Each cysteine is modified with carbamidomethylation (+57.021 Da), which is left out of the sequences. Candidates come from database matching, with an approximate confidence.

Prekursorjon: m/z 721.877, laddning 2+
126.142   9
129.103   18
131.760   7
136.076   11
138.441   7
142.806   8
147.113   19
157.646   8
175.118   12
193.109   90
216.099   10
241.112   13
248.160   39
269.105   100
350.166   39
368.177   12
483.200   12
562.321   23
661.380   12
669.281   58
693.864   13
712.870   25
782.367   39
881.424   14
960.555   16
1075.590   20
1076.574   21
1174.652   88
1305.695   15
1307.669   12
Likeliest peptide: HMVDWIVTNVTK
Assignment confidence: 0.99
Chemical formula: C65H103N17O18S; Explained intensity: 74%; Backbone bonds with an ion: 9 of 11; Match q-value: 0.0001; Protein match: ATP synthase subunit b (LOC113502221, A0A7E5WGH6); Residues the ladder does not order: T8-V10
Labelled peaks:
126.142   9 <?>
129.103   18 <y1-H2O>
131.760   7 <?>
136.076   11 <?>
138.441   7 <?>
142.806   8 <?>
147.113   19 <y1>
157.646   8 <?>
175.118   12 <?>
193.109   90 <?>
216.099   10 <int(TN)>
241.112   13 <a2>
248.160   39 <y2>
269.105   100 <b2>
350.166   39 <b3-H2O>
368.177   12 <b3>
483.200   12 <b4>
562.321   23 <y5>
661.380   12 <y6>
669.281   58 <b5>
693.864   13 <?>
712.870   25 <parent-H2O++>
782.367   39 <b6>
881.424   14 <b7>
960.555   16 <y8>
1075.590   20 <y9>
1076.574   21 <?>
1174.652   88 <y10>
1305.695   15 <y11>
1307.669   12 <?>

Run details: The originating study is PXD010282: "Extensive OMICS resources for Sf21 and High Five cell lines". The study's record names Spodoptera frugiperda and Trichoplusia ni. The proteins were cleaved with trypsin. The peak lists were processed by MaxQuant, which moves fragments of known charge to their 1+ m/z.